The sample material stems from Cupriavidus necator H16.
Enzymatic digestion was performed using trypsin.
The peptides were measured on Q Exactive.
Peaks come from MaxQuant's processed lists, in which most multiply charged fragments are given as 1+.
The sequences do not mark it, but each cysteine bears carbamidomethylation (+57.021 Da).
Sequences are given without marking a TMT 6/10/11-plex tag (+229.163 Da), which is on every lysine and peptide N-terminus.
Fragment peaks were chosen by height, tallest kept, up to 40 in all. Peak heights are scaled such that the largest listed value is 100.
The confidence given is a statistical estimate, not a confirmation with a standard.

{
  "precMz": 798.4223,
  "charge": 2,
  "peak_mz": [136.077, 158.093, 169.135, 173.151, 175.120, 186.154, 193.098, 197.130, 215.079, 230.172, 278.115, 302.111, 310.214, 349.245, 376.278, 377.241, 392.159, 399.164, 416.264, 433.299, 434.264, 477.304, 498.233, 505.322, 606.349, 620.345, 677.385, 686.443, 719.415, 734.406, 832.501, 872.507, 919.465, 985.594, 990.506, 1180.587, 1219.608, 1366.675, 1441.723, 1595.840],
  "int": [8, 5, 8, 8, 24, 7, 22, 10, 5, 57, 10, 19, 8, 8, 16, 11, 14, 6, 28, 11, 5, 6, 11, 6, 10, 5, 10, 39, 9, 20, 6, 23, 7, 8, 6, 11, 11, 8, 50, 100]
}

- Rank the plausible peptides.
  FGATAGPYADQIR [very high, 99%]

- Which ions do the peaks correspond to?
  - Imm-Y, 136.077
- y1-NH3, 158.093
- y1, 175.120
- intact tag, 230.172
- a1, 349.245
- b1, 377.241
- y3, 416.264
- b2, 434.264
- a3, 477.304
- b4, 606.349
- b5, 677.385
- b6, 734.406
- y8, 919.465
- y9, 990.506
- b10, 1180.587
- y12, 1219.608
- parent, 1595.840

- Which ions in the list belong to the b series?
  b1, b2, b4, b5, b6 and b10.